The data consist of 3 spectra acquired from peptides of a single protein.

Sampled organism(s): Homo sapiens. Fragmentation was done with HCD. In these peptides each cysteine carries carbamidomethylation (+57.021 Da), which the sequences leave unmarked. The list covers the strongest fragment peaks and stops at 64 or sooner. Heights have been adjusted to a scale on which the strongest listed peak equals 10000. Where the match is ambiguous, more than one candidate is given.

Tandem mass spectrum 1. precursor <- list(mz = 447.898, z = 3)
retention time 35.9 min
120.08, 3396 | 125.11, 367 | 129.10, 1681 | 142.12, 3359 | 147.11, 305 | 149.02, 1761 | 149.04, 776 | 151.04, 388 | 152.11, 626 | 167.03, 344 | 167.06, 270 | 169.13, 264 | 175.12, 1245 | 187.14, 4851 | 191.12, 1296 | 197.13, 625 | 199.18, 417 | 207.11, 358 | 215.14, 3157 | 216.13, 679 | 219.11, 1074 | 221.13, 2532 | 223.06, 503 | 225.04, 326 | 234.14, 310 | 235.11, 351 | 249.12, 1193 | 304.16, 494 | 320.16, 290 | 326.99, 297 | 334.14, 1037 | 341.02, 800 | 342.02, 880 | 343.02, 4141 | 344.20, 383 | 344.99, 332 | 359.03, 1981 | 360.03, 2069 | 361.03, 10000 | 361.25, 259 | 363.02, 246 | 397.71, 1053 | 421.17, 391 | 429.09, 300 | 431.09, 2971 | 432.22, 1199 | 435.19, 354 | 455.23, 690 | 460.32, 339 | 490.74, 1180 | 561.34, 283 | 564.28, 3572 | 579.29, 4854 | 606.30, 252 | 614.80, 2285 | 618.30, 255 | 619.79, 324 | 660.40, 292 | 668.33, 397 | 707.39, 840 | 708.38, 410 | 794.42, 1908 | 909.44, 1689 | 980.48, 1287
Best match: ITFADSKFQER [confident, 99%]
Peaks accounted for:
120.08, 3396 [F immonium] | 125.11, 367 [?] | 129.10, 1681 [?] | 142.12, 3359 [?] | 147.11, 305 [?] | 149.02, 1761 [?] | 149.04, 776 [?] | 151.04, 388 [?] | 152.11, 626 [?] | 167.03, 344 [?] | 167.06, 270 [?] | 169.13, 264 [?] | 175.12, 1245 [y1] | 187.14, 4851 [a2] | 191.12, 1296 [internal-FA-CO] | 197.13, 625 [b2-H2O] | 199.18, 417 [?] | 207.11, 358 [?] | 215.14, 3157 [b2] | 216.13, 679 [internal-SK] | 219.11, 1074 [internal-FA] | 221.13, 2532 [internal-TF-CO] | 223.06, 503 [?] | 225.04, 326 [?] | 234.14, 310 [?] | 235.11, 351 [?] | 249.12, 1193 [internal-TF] | 304.16, 494 [y2] | 320.16, 290 [internal-TFA] | 326.99, 297 [?] | 334.14, 1037 [internal-FAD] | 341.02, 800 [?] | 342.02, 880 [?] | 343.02, 4141 [?] | 344.20, 383 [b3-H2O] | 344.99, 332 [?] | 359.03, 1981 [?] | 360.03, 2069 [?] | 361.03, 10000 [?] | 361.25, 259 [?] | 363.02, 246 [?] | 397.71, 1053 [y6^2+] | 421.17, 391 [internal-FADS] | 429.09, 300 [?] | 431.09, 2971 [?] | 432.22, 1199 [y3] | 435.19, 354 [internal-TFAD] | 455.23, 690 [y7^2+] | 460.32, 339 [?] | 490.74, 1180 [y8^2+] | 561.34, 283 [?] | 564.28, 3572 [y9^2+] | 579.29, 4854 [y4] | 606.30, 252 [?] | 614.80, 2285 [y10^2+] | 618.30, 255 [?] | 619.79, 324 [?] | 660.40, 292 [?] | 668.33, 397 [?] | 707.39, 840 [y5] | 708.38, 410 [?] | 794.42, 1908 [y6] | 909.44, 1689 [y7] | 980.48, 1287 [y8]

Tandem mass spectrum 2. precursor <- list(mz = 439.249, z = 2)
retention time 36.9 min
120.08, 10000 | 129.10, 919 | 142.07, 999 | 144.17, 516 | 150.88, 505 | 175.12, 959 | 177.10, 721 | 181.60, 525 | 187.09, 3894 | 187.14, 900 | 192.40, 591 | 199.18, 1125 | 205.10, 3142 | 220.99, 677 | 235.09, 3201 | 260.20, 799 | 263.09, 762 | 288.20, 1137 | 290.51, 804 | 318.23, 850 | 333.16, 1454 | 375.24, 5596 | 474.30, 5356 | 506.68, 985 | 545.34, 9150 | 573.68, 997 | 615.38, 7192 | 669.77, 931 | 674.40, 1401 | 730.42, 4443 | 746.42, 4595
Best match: FGQAVSLR [confident, 99%]
Peaks accounted for:
120.08, 10000 [F immonium] | 129.10, 919 [?] | 142.07, 999 [?] | 144.17, 516 [?] | 150.88, 505 [?] | 175.12, 959 [y1] | 177.10, 721 [a2] | 181.60, 525 [?] | 187.09, 3894 [b2-H2O] | 187.14, 900 [?] | 192.40, 591 [?] | 199.18, 1125 [?] | 205.10, 3142 [b2] | 220.99, 677 [?] | 235.09, 3201 [?] | 260.20, 799 [?] | 263.09, 762 [?] | 288.20, 1137 [y2] | 290.51, 804 [?] | 318.23, 850 [?] | 333.16, 1454 [b3] | 375.24, 5596 [y3] | 474.30, 5356 [y4] | 506.68, 985 [?] | 545.34, 9150 [y5] | 573.68, 997 [?] | 615.38, 7192 [?] | 669.77, 931 [?] | 674.40, 1401 [?] | 730.42, 4443 [y7] | 746.42, 4595 [?]

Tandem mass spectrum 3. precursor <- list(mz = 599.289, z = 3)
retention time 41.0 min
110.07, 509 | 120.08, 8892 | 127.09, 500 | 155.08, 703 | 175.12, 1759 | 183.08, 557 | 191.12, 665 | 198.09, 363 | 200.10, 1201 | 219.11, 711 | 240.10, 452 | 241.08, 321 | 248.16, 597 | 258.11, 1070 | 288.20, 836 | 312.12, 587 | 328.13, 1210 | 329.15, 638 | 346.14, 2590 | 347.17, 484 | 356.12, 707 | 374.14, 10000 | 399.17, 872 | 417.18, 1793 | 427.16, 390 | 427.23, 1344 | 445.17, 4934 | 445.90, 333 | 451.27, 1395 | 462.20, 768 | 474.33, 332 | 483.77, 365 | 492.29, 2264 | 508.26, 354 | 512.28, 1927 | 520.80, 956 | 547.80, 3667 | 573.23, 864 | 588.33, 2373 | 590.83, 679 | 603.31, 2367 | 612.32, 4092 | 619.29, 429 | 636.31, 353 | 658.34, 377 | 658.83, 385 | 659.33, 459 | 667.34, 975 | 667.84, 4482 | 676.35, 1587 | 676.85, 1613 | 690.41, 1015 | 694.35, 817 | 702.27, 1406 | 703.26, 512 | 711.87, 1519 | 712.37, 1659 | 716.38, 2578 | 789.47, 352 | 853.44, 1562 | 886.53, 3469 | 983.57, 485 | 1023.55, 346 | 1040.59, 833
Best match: (pyro)-QDFAQEAGLHQHYIR [confident, 99%]
Peaks accounted for:
110.07, 509 [H immonium] | 120.08, 8892 [F immonium] | 127.09, 500 [?] | 155.08, 703 [?] | 175.12, 1759 [y1] | 183.08, 557 [?] | 191.12, 665 [internal-FA-CO] | 198.09, 363 [?] | 200.10, 1201 [internal-AQ] | 219.11, 711 [internal-FA] | 240.10, 452 [internal-QE-H2O] | 241.08, 321 [?] | 248.16, 597 [?] | 258.11, 1070 [internal-QE] | 288.20, 836 [y2] | 312.12, 587 [?] | 328.13, 1210 [?] | 329.15, 638 [internal-AQE] | 346.14, 2590 [a3] | 347.17, 484 [internal-FAQ] | 356.12, 707 [b3-H2O] | 374.14, 10000 [b3] | 399.17, 872 [?] | 417.18, 1793 [a4] | 427.16, 390 [b4-H2O] | 427.23, 1344 [y6^2+] | 445.17, 4934 [b4] | 445.90, 333 [?] | 451.27, 1395 [y3] | 462.20, 768 [internal-DFAQ] | 474.33, 332 [?] | 483.77, 365 [y7^2+] | 492.29, 2264 [?] | 508.26, 354 [?] | 512.28, 1927 [y8^2+] | 520.80, 956 [?] | 547.80, 3667 [y9^2+] | 573.23, 864 [b5] | 588.33, 2373 [y4] | 590.83, 679 [?] | 603.31, 2367 [y10-H2O^2+] | 612.32, 4092 [y10^2+] | 619.29, 429 [?] | 636.31, 353 [?] | 658.34, 377 [?] | 658.83, 385 [?] | 659.33, 459 [?] | 667.34, 975 [y11-H2O^2+] | 667.84, 4482 [y11-NH3^2+] | 676.35, 1587 [y11^2+] | 676.85, 1613 [y11^2+ isotope] | 690.41, 1015 [?] | 694.35, 817 [?] | 702.27, 1406 [b6] | 703.26, 512 [?] | 711.87, 1519 [y12^2+] | 712.37, 1659 [y12^2+ isotope] | 716.38, 2578 [y5] | 789.47, 352 [?] | 853.44, 1562 [y6] | 886.53, 3469 [?] | 983.57, 485 [?] | 1023.55, 346 [y8] | 1040.59, 833 [?]

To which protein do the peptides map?
Zinc finger protein 576 (ZNF576, Q9H609).

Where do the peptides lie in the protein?
ITFADSKFQER (41-51), FGQAVSLR (121-128), QDFAQEAGLHQHYIR (150-164).

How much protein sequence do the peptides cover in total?
20%, that is 34 of 170 residues.